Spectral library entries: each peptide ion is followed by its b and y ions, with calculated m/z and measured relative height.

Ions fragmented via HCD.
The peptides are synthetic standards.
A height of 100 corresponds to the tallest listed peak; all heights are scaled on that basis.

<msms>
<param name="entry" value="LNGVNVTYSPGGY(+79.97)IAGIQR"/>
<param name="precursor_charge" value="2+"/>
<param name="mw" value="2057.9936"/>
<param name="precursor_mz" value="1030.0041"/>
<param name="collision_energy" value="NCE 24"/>
<moz>175.119 285.156 303.178 384.224 473.283 498.267 597.336 838.396 861.446 916.441 948.479 973.462 1014.477 1111.530 1198.562 1361.625 1462.673 1515.688 1675.784</moz>
<abundance>8 19 16 4 19 22 19 9 20 6 19 8 17 100 68 36 50 5 5</abundance>
<assignment>"y1" "b3" "y2" "b4" "y4" "b5" "b6" "y15 2+" "b8" "y17 2+" "b9" "y18 2+" "y9" "y10" "y11" "y12" "y13" "b14" "y15"</assignment>
</msms>

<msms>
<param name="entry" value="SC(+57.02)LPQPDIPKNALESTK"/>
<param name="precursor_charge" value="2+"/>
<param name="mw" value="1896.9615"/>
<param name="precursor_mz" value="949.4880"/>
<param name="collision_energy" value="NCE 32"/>
<moz>147.113 248.070 248.160 335.193 361.154 458.207 464.235 550.819 577.319 586.265 648.356 656.859 720.888 762.399 769.415 798.345 825.957 890.494 911.429 987.547 1100.631 1215.658 1312.711 1440.769 1537.822</moz>
<abundance>5 91 8 14 43 7 9 4 7 10 8 49 3 11 79 1 17 3 8 75 19 5 100 2 22</abundance>
<assignment>"y1" "b2" "y2" "y3" "b3" "b4" "y4" "y10 2+" "y5" "b5" "y6" "y12 2+" "y13 2+" "y7" "y14 2+" "b7" "y15 2+" "y8" "b8" "y9" "y10" "y11" "y12" "y13" "y14"</assignment>
</msms>

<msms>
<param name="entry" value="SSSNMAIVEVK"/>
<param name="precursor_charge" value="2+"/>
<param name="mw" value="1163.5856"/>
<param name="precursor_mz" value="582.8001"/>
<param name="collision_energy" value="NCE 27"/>
<moz>147.113 175.071 246.181 375.224 376.146 452.252 474.292 495.768 507.187 539.284 578.224 587.376 658.413 691.308 789.454 903.497 990.529 1077.561</moz>
<abundance>20 39 24 24 13 4 45 5 20 8 10 49 100 6 52 41 59 4</abundance>
<assignment>"y1" "b2" "y2" "y3" "b4" "y8 2+" "y4" "y9 2+" "b5" "y10 2+" "b6" "y5" "y6" "b7" "y7" "y8" "y9" "y10"</assignment>
</msms>